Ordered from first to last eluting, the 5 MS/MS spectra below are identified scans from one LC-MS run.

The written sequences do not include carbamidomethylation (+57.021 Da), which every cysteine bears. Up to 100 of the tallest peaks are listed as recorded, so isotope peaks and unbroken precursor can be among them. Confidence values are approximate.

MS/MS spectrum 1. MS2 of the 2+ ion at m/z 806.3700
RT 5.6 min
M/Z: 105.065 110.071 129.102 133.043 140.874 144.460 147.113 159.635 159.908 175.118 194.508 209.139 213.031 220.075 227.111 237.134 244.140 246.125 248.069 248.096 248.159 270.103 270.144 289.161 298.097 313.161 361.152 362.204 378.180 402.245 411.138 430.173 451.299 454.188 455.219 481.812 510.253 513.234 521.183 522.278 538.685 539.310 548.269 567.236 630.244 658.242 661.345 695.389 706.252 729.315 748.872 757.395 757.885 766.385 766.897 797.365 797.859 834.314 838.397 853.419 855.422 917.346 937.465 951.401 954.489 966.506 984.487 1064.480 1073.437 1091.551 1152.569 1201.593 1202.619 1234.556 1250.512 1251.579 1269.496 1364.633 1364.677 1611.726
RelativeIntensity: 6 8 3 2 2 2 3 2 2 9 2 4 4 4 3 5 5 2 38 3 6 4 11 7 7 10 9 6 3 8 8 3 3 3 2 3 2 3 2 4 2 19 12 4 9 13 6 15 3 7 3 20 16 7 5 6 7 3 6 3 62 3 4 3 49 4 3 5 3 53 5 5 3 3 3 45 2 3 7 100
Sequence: SCICHVCGVHLNR
Conf.: 99%
Molecular formula: C64H106N24O19S3
Order not shown by the fragments: S1-C2, G8-V9
Peak annotations:
imm. H 110.071
imm. C(cam) 133.043
y1 175.118
int. HV-28 209.139
a2 220.075
int. HV 237.134
b2 248.069
int. CH-28 270.103
y2 289.161
int. CH 298.097
b3 361.152
y3 402.245
int. HVCG 454.188
b4 521.183
y4-17 522.278
a5 630.244
b5 658.242
y6 695.389
precursor-18^2 797.365
precursor-17^2 797.859
y7-17 838.397
y7 855.422
b7 917.346
y8-17 937.465
y8 954.489
b9 1073.437
y9 1091.551
y10-17 1234.556
y10 1251.579
precursor 1611.726

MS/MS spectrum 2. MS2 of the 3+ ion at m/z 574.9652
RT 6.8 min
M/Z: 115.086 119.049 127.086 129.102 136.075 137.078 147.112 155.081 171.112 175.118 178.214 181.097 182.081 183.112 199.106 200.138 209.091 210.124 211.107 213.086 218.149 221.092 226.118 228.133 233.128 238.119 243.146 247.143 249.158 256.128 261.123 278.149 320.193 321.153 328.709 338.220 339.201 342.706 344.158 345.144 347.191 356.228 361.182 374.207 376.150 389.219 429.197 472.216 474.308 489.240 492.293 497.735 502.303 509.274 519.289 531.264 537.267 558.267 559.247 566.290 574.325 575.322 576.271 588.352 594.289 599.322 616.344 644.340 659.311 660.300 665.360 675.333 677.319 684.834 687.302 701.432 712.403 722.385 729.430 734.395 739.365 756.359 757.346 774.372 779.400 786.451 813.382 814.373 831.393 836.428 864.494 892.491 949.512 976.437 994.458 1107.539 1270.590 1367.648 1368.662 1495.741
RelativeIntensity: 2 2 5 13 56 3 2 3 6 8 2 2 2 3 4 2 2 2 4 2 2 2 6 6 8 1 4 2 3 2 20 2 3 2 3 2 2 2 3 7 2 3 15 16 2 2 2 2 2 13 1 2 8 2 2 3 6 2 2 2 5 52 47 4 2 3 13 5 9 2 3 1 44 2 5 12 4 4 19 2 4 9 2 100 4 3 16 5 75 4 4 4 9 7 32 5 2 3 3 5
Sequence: LNKPYIYGPTSQGER
Conf.: 99%
Molecular formula: C77H119N21O24
Order not shown by the fragments: P4-Y5, T10-S11, G13-E14
Peak annotations:
int. GP-28 127.086
imm. Y 136.075
imm. Y 13C 137.078
int. GP 155.081
int. PT-28 171.112
y1 175.118
y3^2 181.097
int. PT 199.106
a2 200.138
b2-18 210.124
b2-17 211.107
int. YG 221.092
b2 228.133
int. PY-28 233.128
int. GPT-18 238.119
int. NK 243.146
int. GPT 256.128
int. PY 261.123
b3-18 338.220
b3-17 339.201
y3-17 344.158
b3 356.228
y3 361.182
int. PYI 374.207
int. KPY 389.219
y4-17 472.216
y4 489.240
y9^2 497.735
int. KPYI 502.303
y14^3 537.267
y5-18 558.267
y5-17 559.247
a5 588.352
int. PYIYG 594.289
b5-17 599.322
b5 616.344
y6-18 659.311
y6 677.319
a6 701.432
b6-17 712.403
b6 729.430
y7-18 756.359
y7-17 757.346
y7 774.372
y8-18 813.382
y8-17 814.373
y8 831.393
a7 864.494
b7 892.491
b8 949.512
y9-18 976.437
y9 994.458
y10 1107.539
y12 1367.648
y12 13C 1368.662
y13 1495.741

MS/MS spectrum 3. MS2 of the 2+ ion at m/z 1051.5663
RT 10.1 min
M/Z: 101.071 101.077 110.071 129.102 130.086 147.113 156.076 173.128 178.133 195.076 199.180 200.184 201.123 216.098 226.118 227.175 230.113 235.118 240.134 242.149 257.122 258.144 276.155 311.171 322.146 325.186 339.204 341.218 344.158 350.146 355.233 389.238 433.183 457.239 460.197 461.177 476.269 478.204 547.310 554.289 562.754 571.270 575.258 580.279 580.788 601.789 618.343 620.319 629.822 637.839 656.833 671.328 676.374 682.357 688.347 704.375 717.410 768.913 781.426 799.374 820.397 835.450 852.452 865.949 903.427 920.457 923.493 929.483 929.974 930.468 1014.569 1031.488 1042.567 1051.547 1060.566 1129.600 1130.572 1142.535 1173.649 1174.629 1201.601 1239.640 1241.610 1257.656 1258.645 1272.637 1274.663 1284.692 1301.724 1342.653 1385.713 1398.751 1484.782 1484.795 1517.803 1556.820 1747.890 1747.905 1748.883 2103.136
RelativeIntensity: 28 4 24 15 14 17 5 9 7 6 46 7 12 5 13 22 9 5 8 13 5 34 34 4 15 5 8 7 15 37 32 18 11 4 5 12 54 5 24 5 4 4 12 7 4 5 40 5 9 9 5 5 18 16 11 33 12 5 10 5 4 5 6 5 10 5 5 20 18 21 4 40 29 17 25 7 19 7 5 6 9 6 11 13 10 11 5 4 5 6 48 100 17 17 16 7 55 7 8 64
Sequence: LIQPDHPQISQQVAASLEK
Conf.: 99%
Molecular formula: C92H152N26O30
Order not shown by the fragments: P4-H6, P7-Q8
Peak annotations:
imm. Q 101.071
imm. H 110.071
y1-18 129.102
y1-17 130.086
y1 147.113
int. IS-28 173.128
a2 199.180
a2 13C 200.184
int. IS 201.123
int. SQ 216.098
int. QP 226.118
b2 227.175
int. AAS 230.113
int. HP 235.118
int. IQ 242.149
int. QQ 257.122
y2-18 258.144
y2 276.155
int. IQP 339.204
int. SQQ 344.158
int. PDH 350.146
b3 355.233
y3 389.238
int. QISQ 457.239
y4 476.269
int. QPDH 478.204
y5 547.310
int. PQISQ 554.289
int. PDHPQ 575.258
y6 618.343
b11-18^2 620.319
a6 676.374
b6 704.375
y7 717.410
b8 929.483
a9 1014.569
b9 1042.567
y10 1060.566
b10 1129.600
y11 1173.649
b11-18 1239.640
b11 1257.656
b12 1385.713
y13 1398.751
b13 1484.782
y14-18 1517.803
y16 1747.890
y16 13C 1748.883

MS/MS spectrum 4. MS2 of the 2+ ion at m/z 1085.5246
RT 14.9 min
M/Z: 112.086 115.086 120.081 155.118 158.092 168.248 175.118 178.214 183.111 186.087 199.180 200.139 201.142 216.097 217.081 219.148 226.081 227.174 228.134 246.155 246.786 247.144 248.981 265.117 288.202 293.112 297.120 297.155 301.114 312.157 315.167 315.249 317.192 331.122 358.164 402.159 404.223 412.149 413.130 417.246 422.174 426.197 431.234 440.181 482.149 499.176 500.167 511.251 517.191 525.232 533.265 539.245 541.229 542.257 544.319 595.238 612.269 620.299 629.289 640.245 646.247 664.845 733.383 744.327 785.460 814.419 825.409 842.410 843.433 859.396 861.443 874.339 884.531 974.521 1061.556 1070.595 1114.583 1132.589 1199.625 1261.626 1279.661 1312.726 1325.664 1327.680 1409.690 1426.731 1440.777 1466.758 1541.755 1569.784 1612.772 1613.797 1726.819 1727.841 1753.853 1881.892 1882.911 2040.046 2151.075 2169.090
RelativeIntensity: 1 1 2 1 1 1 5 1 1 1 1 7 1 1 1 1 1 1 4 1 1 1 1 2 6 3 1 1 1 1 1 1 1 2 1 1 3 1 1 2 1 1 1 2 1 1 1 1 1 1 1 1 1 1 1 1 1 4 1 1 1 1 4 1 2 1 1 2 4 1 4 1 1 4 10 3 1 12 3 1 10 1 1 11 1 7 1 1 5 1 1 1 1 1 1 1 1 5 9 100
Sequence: NISENADFFASLQLSESAAR
Conf.: 99%
Molecular formula: C93H144N26O34
Order not shown by the fragments: N1-I2
Peak annotations:
imm. R-17 112.086
imm. F 120.081
y1-17 158.092
y1 175.118
a2 200.139
a2 13C 201.142
b2 228.134
y2 246.155
b3-18 297.155
int. NAD 301.114
b3 315.167
y3 317.192
int. SEN 331.122
int. SENA 402.159
y4 404.223
b4-18 426.197
y5 533.265
b5-17 541.229
b6-17 612.269
y6 620.299
b6 629.289
y7 733.383
y8-18 843.433
y8 861.443
y9 974.521
y10 1061.556
y11-18 1114.583
y11 1132.589
y12 1279.661
y13-17 1409.690
y13 1426.731
y14 1541.755
y15 1612.772
y16 1726.819

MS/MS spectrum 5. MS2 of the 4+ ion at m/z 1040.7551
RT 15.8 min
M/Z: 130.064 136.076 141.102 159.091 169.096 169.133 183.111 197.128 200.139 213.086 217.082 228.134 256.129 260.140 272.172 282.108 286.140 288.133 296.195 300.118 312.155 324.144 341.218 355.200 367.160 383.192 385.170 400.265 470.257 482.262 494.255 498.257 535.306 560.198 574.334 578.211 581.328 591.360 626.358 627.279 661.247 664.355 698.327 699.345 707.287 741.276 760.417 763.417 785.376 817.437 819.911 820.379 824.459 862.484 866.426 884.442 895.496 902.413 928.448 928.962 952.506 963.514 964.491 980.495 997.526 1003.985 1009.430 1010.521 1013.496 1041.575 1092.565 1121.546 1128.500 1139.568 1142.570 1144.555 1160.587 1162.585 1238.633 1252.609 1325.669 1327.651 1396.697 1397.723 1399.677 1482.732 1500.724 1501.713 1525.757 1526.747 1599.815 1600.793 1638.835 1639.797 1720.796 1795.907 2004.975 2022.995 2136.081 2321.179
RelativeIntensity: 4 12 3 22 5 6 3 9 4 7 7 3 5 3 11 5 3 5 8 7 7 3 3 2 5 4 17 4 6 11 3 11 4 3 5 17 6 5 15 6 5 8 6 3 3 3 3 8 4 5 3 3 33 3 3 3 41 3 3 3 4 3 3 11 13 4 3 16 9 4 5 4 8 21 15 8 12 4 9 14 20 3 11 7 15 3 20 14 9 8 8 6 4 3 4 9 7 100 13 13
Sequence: QVLLHWGYYPDSYDTWIPASEIEASVEDAPTPEKPR
Conf.: 99%
Molecular formula: C191H275N45O60
Order not shown by the fragments: Q1-V2, L4-H5, W6-Y8, P10-W16, P18-S20, P30-T31, P32-E33, P35-R36
Peak annotations:
imm. Y 136.076
int. PA-28 141.102
imm. W 159.091
int. PA 169.096
a2 200.139
int. PD 213.086
int. DT 217.082
b2 228.134
int. PAS 256.129
int. TW-28 260.140
y2 272.172
int. PDS-18 282.108
int. TW 288.133
int. PDS 300.118
int. HW 324.144
b3 341.218
y6-18^2 355.200
int. PASE 385.170
y3 400.265
int. PASEI 498.257
b5-17 574.334
int. PDSYD 578.211
b5 591.360
y5 626.358
b6-17 760.417
b7-17 817.437
y15^2 819.911
y7 824.459
y16^2 884.442
y8 895.496
b8-17 980.495
b8 997.526
y9 1010.521
y10-18 1121.546
y10 1139.568
b9-18 1142.570
b19-18^2 1144.555
b9 1160.587
y11 1238.633
y12 1325.669
y13 1396.697
y27^2 1500.724
y14 1525.757
y14 13C 1526.747
y15 1638.835
y19-18 2004.975
y19 2022.995
y20 2136.081

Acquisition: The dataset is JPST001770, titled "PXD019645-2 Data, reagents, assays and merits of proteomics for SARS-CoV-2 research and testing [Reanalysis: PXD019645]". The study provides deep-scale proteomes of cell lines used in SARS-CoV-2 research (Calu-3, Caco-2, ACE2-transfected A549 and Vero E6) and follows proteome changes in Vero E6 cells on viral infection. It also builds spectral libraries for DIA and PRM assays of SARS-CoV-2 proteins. Protease: trypsin. Which instrument? Orbitrap Fusion Lumos.